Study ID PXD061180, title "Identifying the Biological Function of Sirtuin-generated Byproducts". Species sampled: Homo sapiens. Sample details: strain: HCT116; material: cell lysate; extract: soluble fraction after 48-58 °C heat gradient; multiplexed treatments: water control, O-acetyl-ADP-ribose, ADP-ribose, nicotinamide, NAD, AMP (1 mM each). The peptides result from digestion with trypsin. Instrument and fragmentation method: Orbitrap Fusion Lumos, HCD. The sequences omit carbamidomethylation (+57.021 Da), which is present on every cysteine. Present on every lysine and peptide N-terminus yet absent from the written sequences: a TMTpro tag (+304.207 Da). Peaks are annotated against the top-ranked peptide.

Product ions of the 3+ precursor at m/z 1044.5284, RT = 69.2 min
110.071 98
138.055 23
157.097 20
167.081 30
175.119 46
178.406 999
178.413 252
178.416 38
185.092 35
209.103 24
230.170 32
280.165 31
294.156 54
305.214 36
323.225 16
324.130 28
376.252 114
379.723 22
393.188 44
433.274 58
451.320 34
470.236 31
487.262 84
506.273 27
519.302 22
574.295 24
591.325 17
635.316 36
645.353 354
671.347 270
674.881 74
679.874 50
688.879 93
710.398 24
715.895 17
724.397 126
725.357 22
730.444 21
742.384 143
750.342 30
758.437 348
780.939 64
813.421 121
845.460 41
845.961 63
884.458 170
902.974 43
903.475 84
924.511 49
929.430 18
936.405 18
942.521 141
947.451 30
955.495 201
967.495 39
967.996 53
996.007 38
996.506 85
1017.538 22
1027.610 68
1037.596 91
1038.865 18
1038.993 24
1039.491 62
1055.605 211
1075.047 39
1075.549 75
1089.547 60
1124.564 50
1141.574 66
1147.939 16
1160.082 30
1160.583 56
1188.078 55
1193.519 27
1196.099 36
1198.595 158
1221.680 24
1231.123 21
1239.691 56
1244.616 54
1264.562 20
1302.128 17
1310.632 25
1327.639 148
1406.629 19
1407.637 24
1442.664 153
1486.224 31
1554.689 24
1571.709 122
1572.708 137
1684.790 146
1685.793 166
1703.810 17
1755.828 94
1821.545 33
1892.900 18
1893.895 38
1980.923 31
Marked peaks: y1 +R 175.119, y5 487.262, y6 +S 574.295, y7 +P 671.347, y8 +A 742.384, y9 +A 813.421, y10 +A 884.458, y11 +A 955.495, y12 +W 1141.574, y13 +G 1198.595, y14 +E 1327.639, y15 +D 1442.664, y16 +E 1571.709, y17 +L 1684.790, y18 +A 1755.828, y19 +H 1892.900, y21++ +PS 1038.993, b1 +A 376.252, b2 +G 433.274, b4 +PD 645.353, b5 +L 758.437, b7 +PS 942.521, b8 +L 1055.605, b10 +PS 1239.691, b11++ +H 688.879, b12++ +A 724.397, b13++ +L 780.939, b14++ +E 845.460, b15++ +D 902.974, b16++ +E 967.495, b17++ +G 996.007, b19++ +WA 1124.564, b20++ +A 1160.082, b22++ +AA 1231.123, y5-NH3 470.236, y8-NH3 725.357, y16-NH3 1554.689, b7-H2O 924.511, b8-H2O 1037.596, b10-H2O 1221.680, b11-H2O++ 679.874, a5 730.444, a8 1027.610, internal PS-CO 157.097, internal PS-H2O 167.081, internal PS 185.092, internal HA 209.103, internal PSHA 393.188, internal PSHAL 506.273, internal PSHALE 635.316, imm H 110.071, whole tag 305.214, b14++ iso1 845.961, b15++ iso1 903.475, b16++ iso1 967.996, b17++ iso1 996.506, b20++ iso1 1160.583, y16 iso1 1572.708, y17 iso1 1685.793, y19 iso1 1893.895
Best candidate: AGPDLPSLPSHALEDEGWAAAAPSPGSAR
Match confidence: 99%
Other contenders: none in contention
PTMs: only the fixed ones; Intensity explained: 68%; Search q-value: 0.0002; From protein: Cdc42 effector protein 4 (CDC42EP4, Q9H3Q1); Position in protein: 269-297; Taxon: Homo sapiens; Neutral mass: 3130.563 Da; Order taken from the database: P3-D4, P6-S7, P9-S10, P25-A28